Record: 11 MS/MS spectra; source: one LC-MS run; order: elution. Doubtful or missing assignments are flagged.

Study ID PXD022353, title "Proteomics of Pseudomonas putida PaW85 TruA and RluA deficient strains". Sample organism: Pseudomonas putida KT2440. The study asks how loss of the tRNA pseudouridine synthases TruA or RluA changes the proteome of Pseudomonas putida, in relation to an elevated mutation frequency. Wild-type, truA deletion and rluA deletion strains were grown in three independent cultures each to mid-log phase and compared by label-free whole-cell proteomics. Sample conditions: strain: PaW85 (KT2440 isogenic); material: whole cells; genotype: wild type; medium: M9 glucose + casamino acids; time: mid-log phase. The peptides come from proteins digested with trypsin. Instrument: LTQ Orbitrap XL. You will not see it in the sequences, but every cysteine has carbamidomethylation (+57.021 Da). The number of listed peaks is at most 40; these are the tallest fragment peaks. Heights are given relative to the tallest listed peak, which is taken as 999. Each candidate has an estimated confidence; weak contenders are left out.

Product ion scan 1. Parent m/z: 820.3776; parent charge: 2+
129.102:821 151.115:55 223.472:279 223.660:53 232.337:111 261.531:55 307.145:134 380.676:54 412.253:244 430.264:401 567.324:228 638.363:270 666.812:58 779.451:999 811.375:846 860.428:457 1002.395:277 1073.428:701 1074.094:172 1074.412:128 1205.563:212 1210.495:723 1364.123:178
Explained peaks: 307.145 y2+ +CK; 1002.395 y8+; 1073.428 y9+ +A; 1210.495 y10+ +H; 430.264 b4+; 567.324 b5+ +H; 638.363 b6+ +A; 1205.563 b11+; 129.102 y1-H2O+; 412.253 b4-H2O+; 811.375 precursor-H2O++
Proposed sequence: STKLHAHDEAN[Deamidated]QCK (75%); else STKLHAHDEANQ[Deamidated]CK (10%)

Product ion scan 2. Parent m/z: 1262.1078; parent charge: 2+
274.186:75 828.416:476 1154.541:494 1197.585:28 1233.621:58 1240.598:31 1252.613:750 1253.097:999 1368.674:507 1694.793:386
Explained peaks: 274.186 y2+ +VR; 1368.674 y13+; 1694.793 y16+ +PND; 828.416 b7+; 1154.541 b10+ +PND; 1253.097 precursor-NH3++
Proposed sequence: ENVLTRDPNDSTNTYSIAAGEVR picked at isotope +1 (60%)

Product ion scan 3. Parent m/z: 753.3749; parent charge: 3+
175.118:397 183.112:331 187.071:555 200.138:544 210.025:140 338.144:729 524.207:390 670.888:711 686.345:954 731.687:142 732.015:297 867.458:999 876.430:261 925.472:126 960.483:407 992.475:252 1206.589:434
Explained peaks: 175.118 y1+ +R; 1206.589 y13+; 867.458 y18++; 960.483 y20++ +AD; 686.345 y21+++ +H; 338.144 b3+ +AEH; 524.207 b5+ +AD; 187.071 internal-AD
Proposed sequence: AEHADPFAVLGPHGDGAGGQVVR picked at isotope +1 (60%)

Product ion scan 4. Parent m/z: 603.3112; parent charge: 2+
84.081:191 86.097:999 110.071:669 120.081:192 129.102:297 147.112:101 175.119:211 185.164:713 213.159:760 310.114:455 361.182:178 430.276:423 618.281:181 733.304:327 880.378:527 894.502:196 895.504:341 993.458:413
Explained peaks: 175.119 y1+ +R; 361.182 y3+ +GE; 618.281 y6+ +AAN[Deamidated]; 733.304 y7+ +D; 880.378 y8+ +F; 993.458 y9+ +L; 213.159 b2+ +VL; 185.164 a2+; 86.097 imm(L/I); 120.081 imm(F)
Proposed sequence: VLLFDAAN[Deamidated]GER (95%)
Bond coverage: 6 of 10

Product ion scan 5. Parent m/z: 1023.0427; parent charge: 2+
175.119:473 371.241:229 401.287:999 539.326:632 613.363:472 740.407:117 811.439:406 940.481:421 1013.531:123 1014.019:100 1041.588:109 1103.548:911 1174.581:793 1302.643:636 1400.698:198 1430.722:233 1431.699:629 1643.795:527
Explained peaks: 175.119 y1+ +R; 401.287 y3+ +LL; 613.363 y5+ +PD; 1302.643 y11+; 1431.699 b13+; 1643.795 b15+ +PD; 1013.531 precursor-H2O++; 1014.019 precursor-NH3++
Proposed sequence: SIPTVMLTSSREEPDLLR picked at isotope +1 (60%)

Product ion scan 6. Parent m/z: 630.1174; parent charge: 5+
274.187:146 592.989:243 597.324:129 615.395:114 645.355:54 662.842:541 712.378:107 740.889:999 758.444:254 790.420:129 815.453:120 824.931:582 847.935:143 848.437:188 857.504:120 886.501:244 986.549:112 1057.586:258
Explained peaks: 597.324 y11++; 662.842 y12++ +M; 712.378 y13++ +V; 740.889 y14++ +G; 790.420 y15++ +V; 847.935 y16++ +D; 848.437 y16++ iso1
Proposed sequence: VLQAMTHPEWAWDVGVMGRPHDLGNISK picked at isotope +2 (60%)

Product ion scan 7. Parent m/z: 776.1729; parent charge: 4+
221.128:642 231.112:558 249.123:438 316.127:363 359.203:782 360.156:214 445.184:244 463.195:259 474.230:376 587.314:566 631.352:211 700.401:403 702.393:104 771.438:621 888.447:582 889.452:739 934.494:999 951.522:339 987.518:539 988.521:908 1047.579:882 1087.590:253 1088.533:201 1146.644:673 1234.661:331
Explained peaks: 359.203 y3+ +SPR; 474.230 y4+ +D; 587.314 y5+ +L; 700.401 y6+ +L; 771.438 y7+ +A; 934.494 y8+ +Y; 1047.579 y9+ +I; 1146.644 y10+ +V; 249.123 b2+ +FT; 231.112 b2-H2O+; 360.156 b3-H2O+; 221.128 a2+; 445.184 internal-EFW-H2O; 463.195 internal-EFW
Proposed sequence: FTEFWVEKPKPADKHLVIYALLDSPR picked at isotope +2 (90%)
Bond coverage: 9 of 25

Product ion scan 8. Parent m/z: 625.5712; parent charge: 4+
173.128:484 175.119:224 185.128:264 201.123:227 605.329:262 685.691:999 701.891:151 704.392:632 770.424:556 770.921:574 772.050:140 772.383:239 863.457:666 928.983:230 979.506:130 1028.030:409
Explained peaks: 175.119 y1+ +R; 701.891 y12++; 770.424 y13++ +H; 863.457 y14++ +W; 928.983 y15++ +M; 979.506 y16++ +T; 1028.030 y17++ +P; 685.691 y17+++; 772.050 y20+++ +GSD; 185.128 b2+ +IA; 770.921 y13++ iso1; 772.383 y20+++ iso1
Proposed sequence: IAGSDPTMWHDIFLANRDAVLR picked at isotope +1 (90%)
Bond coverage: 8 of 21

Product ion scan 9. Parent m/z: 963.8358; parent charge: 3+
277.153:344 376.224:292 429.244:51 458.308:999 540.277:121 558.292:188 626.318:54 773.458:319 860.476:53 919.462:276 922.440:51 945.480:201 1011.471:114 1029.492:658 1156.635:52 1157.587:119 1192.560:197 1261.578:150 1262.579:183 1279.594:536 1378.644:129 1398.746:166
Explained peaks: 558.292 y6+; 1029.492 y10+; 1192.560 y11+ +Y; 1279.594 y12+ +S; 1378.644 y13+ +V; 277.153 b2+ +YL; 376.224 b3+ +V; 773.458 b7+; 860.476 b8+ +S; 1156.635 b11+ +PAQ; 1398.746 b13+ +LE; 540.277 y6-H2O+; 1011.471 y10-H2O+; 1261.578 y12-H2O+; 1262.579 y12-NH3+; 1157.587 b21-H2O++
Proposed sequence: YLVLQGVSPAQLELVSYGEERPVATGN (90%)
Bond coverage: 11 of 26

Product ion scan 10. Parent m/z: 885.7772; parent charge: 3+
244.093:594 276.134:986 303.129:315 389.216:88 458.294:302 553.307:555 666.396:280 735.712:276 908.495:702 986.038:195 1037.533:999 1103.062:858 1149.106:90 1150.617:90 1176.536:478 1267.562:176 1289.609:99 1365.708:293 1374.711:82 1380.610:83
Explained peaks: 553.307 y4+; 666.396 y5+ +I; 908.495 y7+ +NQ; 1037.533 y8+ +E; 1150.617 y9+ +I; 1365.708 y11+ +TN; 1103.062 y18++; 303.129 b4+; 1176.536 b11+; 1289.609 b12+ +I; 389.216 y6-NH3++; 244.093 internal-EN; 276.134 internal-GAF
Proposed sequence: SSGAFPHIESYITNIENQISYKR picked at isotope +1 (90%)
Bond coverage: 9 of 22

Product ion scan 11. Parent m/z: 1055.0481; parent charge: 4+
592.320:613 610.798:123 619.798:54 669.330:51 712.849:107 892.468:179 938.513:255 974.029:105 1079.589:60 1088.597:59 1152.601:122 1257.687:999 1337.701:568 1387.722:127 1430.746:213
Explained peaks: 938.513 y15++; 974.029 y16++ +A; 1152.601 y19++ +EEV; 1257.687 y21++ +PI; 1337.701 y22++ +C; 1430.746 y24++ +SV; 592.320 b7+; 1079.589 y8-NH3+; 619.798 b13-H2O++; 669.330 b14-H2O++; 712.849 b15-H2O++
Proposed sequence: AAAAHGIPFTMSTVSVCPIEEVAPAINRPMWFQLYVLK picked at isotope +2 (60%)